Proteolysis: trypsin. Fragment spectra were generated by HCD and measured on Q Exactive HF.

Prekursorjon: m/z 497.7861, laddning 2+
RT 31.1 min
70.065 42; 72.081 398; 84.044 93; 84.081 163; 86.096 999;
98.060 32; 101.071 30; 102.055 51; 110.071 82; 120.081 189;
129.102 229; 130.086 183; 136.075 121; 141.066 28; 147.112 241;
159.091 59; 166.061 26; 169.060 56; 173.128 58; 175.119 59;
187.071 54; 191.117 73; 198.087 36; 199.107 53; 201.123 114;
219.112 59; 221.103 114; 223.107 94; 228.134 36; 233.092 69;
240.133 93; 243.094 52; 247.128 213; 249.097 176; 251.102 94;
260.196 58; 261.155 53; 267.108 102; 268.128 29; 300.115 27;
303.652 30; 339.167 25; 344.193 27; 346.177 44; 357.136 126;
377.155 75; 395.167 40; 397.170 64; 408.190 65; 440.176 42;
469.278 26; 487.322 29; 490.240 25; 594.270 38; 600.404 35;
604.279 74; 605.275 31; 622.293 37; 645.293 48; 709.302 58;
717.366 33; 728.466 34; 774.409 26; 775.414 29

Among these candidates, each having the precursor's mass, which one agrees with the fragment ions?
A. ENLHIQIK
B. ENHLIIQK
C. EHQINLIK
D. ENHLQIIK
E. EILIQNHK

C

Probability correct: 0.99
Peak labels: y1+ = 147.112; y2+ = 260.196; y4+ = 487.322; y5+ = 600.404; y6+ = 728.466; b2+ = 267.108; b3+ = 395.167; b5+ = 622.293; y1-H2O+ = 129.102; y1-NH3+ = 130.086; b2-H2O+ = 249.097; b3-H2O+ = 377.155; b4-H2O+ = 490.240; b5-H2O+ = 604.279; b6-H2O+ = 717.366; a1+ = 102.055; int. QINL = 469.278; imm. E-H2O = 84.044; imm. K-NH3 = 84.081; imm. L/I = 86.096; imm. Q = 101.071; imm. H = 110.071